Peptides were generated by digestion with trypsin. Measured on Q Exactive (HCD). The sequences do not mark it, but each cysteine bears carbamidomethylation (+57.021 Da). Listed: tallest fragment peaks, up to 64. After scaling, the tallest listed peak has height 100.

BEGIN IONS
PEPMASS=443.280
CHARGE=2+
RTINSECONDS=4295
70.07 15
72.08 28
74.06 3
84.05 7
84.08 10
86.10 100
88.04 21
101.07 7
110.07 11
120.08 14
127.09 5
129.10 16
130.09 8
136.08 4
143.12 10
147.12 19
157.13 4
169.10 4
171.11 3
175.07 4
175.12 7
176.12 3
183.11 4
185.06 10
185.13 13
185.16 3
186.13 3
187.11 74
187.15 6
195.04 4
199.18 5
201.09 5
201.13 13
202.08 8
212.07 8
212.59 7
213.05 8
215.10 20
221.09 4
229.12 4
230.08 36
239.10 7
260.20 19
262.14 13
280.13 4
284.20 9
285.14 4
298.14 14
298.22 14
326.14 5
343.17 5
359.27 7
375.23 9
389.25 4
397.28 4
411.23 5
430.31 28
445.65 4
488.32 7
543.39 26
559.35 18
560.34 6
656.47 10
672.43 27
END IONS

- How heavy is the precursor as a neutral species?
  Evaluating 2 × (m/z − 1.00728) gives 884.545 Da.

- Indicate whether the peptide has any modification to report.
  Nope.

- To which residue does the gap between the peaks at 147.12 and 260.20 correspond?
  The gap is 113.08, which matches leucine or isoleucine (L/I), residue mass 113.08.

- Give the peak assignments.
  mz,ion
86.10,immonium L/I
230.08,b2+
430.31,y4+
72.08,immonium V
543.39,y5+
88.04,a1+
147.12,y1+
260.20,y2+
129.10,y1-H2O+
298.22,int. ILA
185.13,int. LA
656.47,y6+
143.12,int. AV-CO
84.08,immonium K-NH3
284.20,int. LAV
212.07,b2-H2O+
213.05,b2-NH3+
130.09,y1-NH3+
202.08,a2+
359.27,y3+
326.14,b3-NH3+
343.17,b3+
157.13,int. LA-CO
171.11,int. AV

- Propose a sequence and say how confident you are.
  DNILAVLK (confidence 99%)

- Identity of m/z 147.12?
  That's y1+ at m/z 147.12, in other words the last residue (K), charge 1+.